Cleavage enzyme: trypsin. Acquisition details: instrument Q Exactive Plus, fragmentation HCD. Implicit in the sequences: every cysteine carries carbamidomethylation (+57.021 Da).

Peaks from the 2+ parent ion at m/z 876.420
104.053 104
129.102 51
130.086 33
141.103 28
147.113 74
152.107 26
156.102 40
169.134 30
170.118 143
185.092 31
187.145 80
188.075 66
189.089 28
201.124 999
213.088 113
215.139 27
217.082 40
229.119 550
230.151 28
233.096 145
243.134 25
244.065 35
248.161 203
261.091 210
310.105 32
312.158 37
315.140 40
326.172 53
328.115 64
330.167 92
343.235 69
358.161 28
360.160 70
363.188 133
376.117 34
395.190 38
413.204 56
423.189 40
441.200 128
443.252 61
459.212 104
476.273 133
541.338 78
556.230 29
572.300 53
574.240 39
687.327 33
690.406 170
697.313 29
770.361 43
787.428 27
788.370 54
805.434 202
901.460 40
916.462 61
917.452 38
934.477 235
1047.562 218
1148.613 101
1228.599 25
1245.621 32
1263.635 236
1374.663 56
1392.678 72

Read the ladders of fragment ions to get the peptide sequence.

The precursor at m/z 876.420, charge 2+, has a neutral mass of 1750.825 Da.

The y series goes from the C-terminus, and its starting value is water plus a proton (19.018):
y1 147.113: +128.095 = K
y2 248.161: +101.048 = T
y3 363.188: +115.027 = D
y4 476.273: +113.085 = L/I
y? 690.406: +214.133 = possibly L/I + T (order not shown)
y? 805.434: +115.028 = D
y? 934.477: +129.043 = E
y? 1047.562: +113.085 = L/I
y? 1148.613: +101.051 = T
y? 1263.635: +115.022 = D
y? 1392.678: +129.043 = E
From: last y ion; to: whole peptide (MH+); difference: 359.15 = a gap, left open

Start at 1.007 (a proton) and follow the b series from the N-terminus:
b2 229.119: +228.112 = possibly D + L/I, or E + V, or M + P (order not shown)
b3 360.160: +131.041 = M

So far the sequence reads <228.112>MEDTLED<214.133>LDTK, with masses in place of the unread parts. Any L could be I.

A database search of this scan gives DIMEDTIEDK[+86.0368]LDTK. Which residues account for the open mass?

Gap 228.112 -> DI (228.111)
Gap 214.133 -> K[+86.0368] (214.132)
Whole peptide: calculated 1750.818 Da, measured 1750.825.

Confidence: 90%
Ion assignments: 201.124: a2, 229.119: b2, 1263.635: y10, 934.477: y7, 1047.562: y8, 261.091: internal-ME, 248.161: y2, 805.434: y6, 690.406: y5, 233.096: internal-ME-CO, 363.188: y3, 476.273: y4, 441.200: internal-EDK[+86.0368]-H2O, 104.053: Imm-M, 459.212: internal-EDK[+86.0368], 1148.613: y9, 330.167: internal-DK[+86.0368], 187.145: internal-TI-CO, 147.113: y1, 1392.678: y11, 360.160: b3, 443.252: internal-DK[+86.0368]L, 916.462: y7-H2O, 1374.663: y11-H2O, 129.102: y1-H2O, 217.082: internal-DT, 917.452: y7-NH3, 376.117: internal-MED, 130.086: y1-NH3, 1245.621: y10-H2O, 230.151: y2-H2O, 189.089: internal-DT-CO, 358.161: internal-IED, 215.139: internal-TI, 787.428: y6-H2O, 243.134: internal-IE